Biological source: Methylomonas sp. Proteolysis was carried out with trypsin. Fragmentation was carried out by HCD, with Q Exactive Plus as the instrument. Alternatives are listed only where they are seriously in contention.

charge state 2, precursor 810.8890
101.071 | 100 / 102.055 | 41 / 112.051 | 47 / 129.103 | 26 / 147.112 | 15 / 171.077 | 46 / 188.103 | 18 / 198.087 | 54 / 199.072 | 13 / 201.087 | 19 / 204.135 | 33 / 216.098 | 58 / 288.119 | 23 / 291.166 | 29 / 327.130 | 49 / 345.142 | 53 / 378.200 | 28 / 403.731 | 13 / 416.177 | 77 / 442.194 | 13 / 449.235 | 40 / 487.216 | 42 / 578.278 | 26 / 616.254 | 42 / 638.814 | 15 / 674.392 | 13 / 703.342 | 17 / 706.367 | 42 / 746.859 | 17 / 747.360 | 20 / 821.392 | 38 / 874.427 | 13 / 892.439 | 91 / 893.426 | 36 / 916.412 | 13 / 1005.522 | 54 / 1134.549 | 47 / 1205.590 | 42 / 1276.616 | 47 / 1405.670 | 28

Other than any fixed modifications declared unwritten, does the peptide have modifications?
Yes. Present: carbamidomethylation on the N-terminus.

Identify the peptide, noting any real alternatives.
(+57.02)-ASEAAEIADKEASSGK
Confidence in the match: strong
Alternative assignments: none in contention

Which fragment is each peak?
101.071	a1+
892.439	y9+
416.177	b4+
216.098	b2+
1005.522	y10+
198.087	b2-H2O+
345.142	b3+
327.130	b3-H2O+
1276.616	y13+
1134.549	y11+
616.254	b6+
706.367	y7+
487.216	b5+
1205.590	y12+
102.055	immonium E
449.235	y5+
821.392	y8+
204.135	y2+
291.166	y3+
1405.670	y14+
378.200	y4+
578.278	y6+
129.103	y1-H2O+
288.119	internal SEA
747.360	y15++ iso1
201.087	internal EA
188.103	a2+
703.342	y14++
746.859	y15++
147.112	y1+
638.814	y13++
874.427	y9-H2O+

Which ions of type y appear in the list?
y1, y2, y3, y4, y5, y6, y7, y8, y9, y10, y11, y12, y13, y14 and y15.